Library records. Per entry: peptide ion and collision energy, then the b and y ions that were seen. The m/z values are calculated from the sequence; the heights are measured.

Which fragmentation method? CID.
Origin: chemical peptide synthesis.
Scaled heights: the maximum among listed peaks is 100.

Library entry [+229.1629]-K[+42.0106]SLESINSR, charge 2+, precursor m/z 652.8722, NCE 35
245.14	6	y4++
262.15	9	y2
376.19	10	y3
400.28	51	b1
408.74	3	b5++
487.31	28	b2
489.28	8	y4
565.82	5	b8++
576.31	98	y5
600.39	29	b3
705.35	19	y6
729.43	100	b4
816.47	47	b5
818.44	28	y7
905.47	88	y8
929.55	27	b6
1043.59	27	b7
1130.63	18	b8

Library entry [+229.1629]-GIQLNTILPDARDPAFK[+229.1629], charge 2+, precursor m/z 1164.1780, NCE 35
376.28	4	y1
400.28	2	b2
523.34	6	y2
528.33	7	b3
594.38	2	y3
641.42	6	b4
691.43	69	y4
755.46	9	b5
761.45	2	b12++
806.46	4	y5
818.96	11	b13++
856.51	16	b6
900.51	2	y14++
903.01	3	b15++
962.56	5	y6
964.54	1	y15++
969.59	27	b7
976.54	4	b16++
1021.09	2	y16++
1033.60	100	y7
1082.68	39	b8
1148.63	2	y8
1245.68	25	y9
1294.76	51	b10
1358.76	14	y10
1365.79	1	b11
1471.85	4	y11
1521.90	3	b12
1572.89	5	y12
1636.92	56	b13
1686.94	5	y13
1800.02	3	y14
1805.01	1	b15
1928.08	2	y15
1952.08	3	b16

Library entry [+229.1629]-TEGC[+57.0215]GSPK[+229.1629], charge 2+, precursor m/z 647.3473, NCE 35
331.22	23	b1
376.28	26	y1
389.21	1	y5++
417.72	2	y6++
460.26	72	b2
473.33	100	y2
482.24	1	y7++
517.28	14	b3
560.36	14	y3
617.38	44	y4
677.31	16	b4
734.33	17	b5
777.41	16	y5
821.37	54	b6
834.43	77	y6
918.42	4	b7
963.48	28	y7

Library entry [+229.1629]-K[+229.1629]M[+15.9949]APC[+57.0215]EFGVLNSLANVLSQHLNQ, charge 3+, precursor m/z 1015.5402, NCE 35
294.22	2	b1++
374.20	2	y3
403.25	5	b3++
451.78	2	b4++
511.26	15	y4
531.80	5	b5++
562.30	3	y10++
587.43	10	b1
596.32	14	b6++
618.84	3	y11++
639.32	3	y5
662.35	3	y12++
669.85	12	b7++
698.36	47	b8++
719.38	5	y13++
726.35	34	y6
734.46	15	b2
747.90	85	b9++
775.92	10	y14++
804.44	73	b10++
805.50	36	b3
825.45	7	y15++
839.44	31	y7
853.96	15	y16++
861.46	69	b11++
902.55	20	b4
904.98	61	b12++
927.50	15	y17++
938.51	36	y8
961.52	69	b13++
992.02	19	y18++
997.04	76	b14++
1052.55	32	y9
1054.06	53	b15++
1062.58	14	b5
1072.03	25	y19++
1103.59	100	b16++
1120.56	10	y20++
1123.59	42	y10
1156.08	7	y21++
1160.13	90	b17++
1191.63	10	b6
1203.65	25	b18++
1236.67	19	y11
1267.68	39	b19++
1323.70	14	y12
1336.21	5	b20++
1338.70	5	b7
1392.75	14	b21++
1395.72	5	b8
1437.74	27	y13
1449.77	14	b22++
1494.78	10	b9
1550.83	14	y14
1607.87	3	b10
1649.90	2	y15